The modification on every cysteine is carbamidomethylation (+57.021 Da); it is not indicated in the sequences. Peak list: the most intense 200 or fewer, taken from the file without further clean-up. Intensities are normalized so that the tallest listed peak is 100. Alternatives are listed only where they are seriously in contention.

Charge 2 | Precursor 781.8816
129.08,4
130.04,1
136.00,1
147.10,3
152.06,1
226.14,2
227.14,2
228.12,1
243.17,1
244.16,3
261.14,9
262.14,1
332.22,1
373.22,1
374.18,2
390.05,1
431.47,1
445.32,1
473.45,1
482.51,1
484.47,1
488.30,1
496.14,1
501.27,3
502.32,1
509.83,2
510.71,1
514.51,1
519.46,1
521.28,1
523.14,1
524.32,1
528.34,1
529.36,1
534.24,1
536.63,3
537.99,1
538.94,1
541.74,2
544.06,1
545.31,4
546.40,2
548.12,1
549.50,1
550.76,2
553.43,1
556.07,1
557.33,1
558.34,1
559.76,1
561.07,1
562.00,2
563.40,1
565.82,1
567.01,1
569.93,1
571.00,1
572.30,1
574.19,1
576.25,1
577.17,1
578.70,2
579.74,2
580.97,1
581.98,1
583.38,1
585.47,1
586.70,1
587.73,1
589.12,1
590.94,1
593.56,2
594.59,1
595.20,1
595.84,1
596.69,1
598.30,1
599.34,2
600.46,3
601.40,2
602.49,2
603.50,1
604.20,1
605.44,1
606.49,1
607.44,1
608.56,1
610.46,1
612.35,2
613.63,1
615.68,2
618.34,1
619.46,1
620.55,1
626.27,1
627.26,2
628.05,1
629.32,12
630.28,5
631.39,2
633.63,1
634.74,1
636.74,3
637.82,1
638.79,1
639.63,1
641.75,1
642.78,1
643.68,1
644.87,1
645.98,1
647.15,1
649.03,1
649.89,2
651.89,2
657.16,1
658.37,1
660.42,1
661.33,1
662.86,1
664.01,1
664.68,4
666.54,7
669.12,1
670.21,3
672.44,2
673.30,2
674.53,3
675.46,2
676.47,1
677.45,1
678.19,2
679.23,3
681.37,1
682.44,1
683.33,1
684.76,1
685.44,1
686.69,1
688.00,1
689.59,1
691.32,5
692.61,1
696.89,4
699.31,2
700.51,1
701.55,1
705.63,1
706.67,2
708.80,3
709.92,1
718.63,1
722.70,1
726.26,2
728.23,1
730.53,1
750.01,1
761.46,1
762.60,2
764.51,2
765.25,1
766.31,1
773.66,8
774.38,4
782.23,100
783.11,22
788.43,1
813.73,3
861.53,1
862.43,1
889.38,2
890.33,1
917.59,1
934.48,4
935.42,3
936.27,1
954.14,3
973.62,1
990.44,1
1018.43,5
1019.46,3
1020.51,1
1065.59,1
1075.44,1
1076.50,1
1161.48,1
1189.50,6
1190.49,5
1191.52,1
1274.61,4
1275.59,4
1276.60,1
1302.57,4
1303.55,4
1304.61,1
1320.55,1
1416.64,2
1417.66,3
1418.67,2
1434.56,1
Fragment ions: 147.10 y1 +K, 261.14 y2 +N, 374.18 y3 +I, 488.30 y4 +N, 545.31 y5 +G, 934.48 y8 +PYE, 660.42 y11^2 +EQQ, 244.16 b2 +SR, 373.22 b3 +E, 501.27 b4 +Q, 629.32 b5 +Q, 726.26 b6 +P, 889.38 b7 +Y, 1018.43 b8 +E, 1075.44 b9 +G, 1189.50 b10 +N, 1302.57 b11 +I, 1416.64 b12 +N, 129.08 y1-H2O, 243.17 y2-H2O, 528.34 y5-NH3, 226.14 b2-H2O, 612.35 b5-NH3, 1161.48 a10, 136.00 imm Y, 502.32 b4 M+1, 546.40 y5 M+1, 630.28 b5 M+1, 890.33 b7 M+1, 935.42 y8 M+1, 1019.46 b8 M+1, 1076.50 b9 M+1, 1303.55 b11 M+1
Sequences that fit:
* SREQQPYEGNINK	secure, 99%
Modified residues: none; Formula: C65H103N21O24; Error: +0.1 ppm; Explained intensity: 21%; Backbone bonds with an ion: 11 of 12; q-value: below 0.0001; Neutral mass: 1561.749 Da; Stretches of unproven order: S1-R2

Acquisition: Origin (species): Homo sapiens. Proteolysis was carried out with trypsin. The peptide ions were fragmented by HCD; the mass spectrometer was Orbitrap Fusion. Fragment m/z values are accurate only to about 0.5.